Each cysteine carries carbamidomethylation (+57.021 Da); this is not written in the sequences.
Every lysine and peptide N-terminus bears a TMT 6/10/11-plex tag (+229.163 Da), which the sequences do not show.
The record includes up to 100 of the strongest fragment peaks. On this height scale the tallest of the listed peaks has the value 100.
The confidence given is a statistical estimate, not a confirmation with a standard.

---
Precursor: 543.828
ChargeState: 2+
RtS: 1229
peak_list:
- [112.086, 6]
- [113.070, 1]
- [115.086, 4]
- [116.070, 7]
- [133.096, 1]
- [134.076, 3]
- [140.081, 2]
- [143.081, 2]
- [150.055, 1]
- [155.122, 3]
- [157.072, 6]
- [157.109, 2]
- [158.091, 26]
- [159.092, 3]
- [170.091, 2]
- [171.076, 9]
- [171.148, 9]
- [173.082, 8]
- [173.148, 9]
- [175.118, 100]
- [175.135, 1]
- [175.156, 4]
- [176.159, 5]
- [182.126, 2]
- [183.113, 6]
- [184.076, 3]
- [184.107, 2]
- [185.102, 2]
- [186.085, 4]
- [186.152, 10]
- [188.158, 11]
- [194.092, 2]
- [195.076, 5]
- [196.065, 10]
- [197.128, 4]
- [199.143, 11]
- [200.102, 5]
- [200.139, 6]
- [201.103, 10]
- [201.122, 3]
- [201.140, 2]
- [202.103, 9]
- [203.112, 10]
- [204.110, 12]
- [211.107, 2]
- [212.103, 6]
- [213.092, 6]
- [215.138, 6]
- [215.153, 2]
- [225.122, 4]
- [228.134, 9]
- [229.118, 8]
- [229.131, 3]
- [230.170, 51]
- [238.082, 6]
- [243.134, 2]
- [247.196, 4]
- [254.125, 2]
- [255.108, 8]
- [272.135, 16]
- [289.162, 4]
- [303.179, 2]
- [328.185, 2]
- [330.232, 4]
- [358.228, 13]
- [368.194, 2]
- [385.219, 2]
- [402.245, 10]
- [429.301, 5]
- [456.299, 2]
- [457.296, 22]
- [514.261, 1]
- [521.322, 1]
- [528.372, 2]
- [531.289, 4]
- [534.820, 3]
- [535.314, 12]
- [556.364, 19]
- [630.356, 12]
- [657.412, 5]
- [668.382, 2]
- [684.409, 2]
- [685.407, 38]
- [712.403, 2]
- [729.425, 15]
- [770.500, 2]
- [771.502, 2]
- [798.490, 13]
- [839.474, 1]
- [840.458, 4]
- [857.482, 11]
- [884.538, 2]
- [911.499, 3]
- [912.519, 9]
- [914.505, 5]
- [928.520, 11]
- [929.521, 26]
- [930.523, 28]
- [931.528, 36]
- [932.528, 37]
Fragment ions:
| m/z | ion |
|---|---|
| 175.118 | y1 |
| 230.170 | cleaved tag |
| 685.407 | b4 |
| 158.091 | y1-NH3 |
| 457.296 | b2 |
| 556.364 | b3 |
| 272.135 | y2-NH3 |
| 729.425 | y6 |
| 358.228 | b1 |
| 798.490 | b5 |
| 535.314 | precursor-NH3^2+ |
| 630.356 | y5 |
| 402.245 | y3 |
| 112.086 | immonium R-NH3 |
| 657.412 | a4 |
| 429.301 | a2 |
| 289.162 | y2 |
| 330.232 | a1 |
| 531.289 | y4 |
| 534.820 | precursor-H2O^2+ |
| 528.372 | a3 |
| 668.382 | b4-NH3 |
| 157.109 | y1-H2O |
| 712.403 | y6-NH3 |
| 328.185 | int(VVE) |
| 770.500 | a5 |
| 385.219 | y3-NH3 |
| 514.261 | y4-NH3 |
Match: QVVELNR
Confidence in the match: 0.98
Competing matches: none
Mods: only the fixed ones
Formula: C44[13C]4H84N13[15N]O14
Calculated mass: 1085.6396 Da
Matched intensity: 46%
Source protein: Photosystem II reaction center protein L (psbL, A0A0S2IDF3)
Location: 9-15
Precursor neutral mass: 1085.641 Da

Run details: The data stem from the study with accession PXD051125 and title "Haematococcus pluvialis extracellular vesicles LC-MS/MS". The sample: organism: Haematococcus pluvialis; material: extracellular vesicles from culture medium; treatment: high light (350 µmol/m2/s) and sodium acetate (45 mM) stress; extract: exosome protein extraction kit, tryptic peptides; method: TMT labelling, HPLC fractionation, LC-MS/MS. Protease for the digest: trypsin.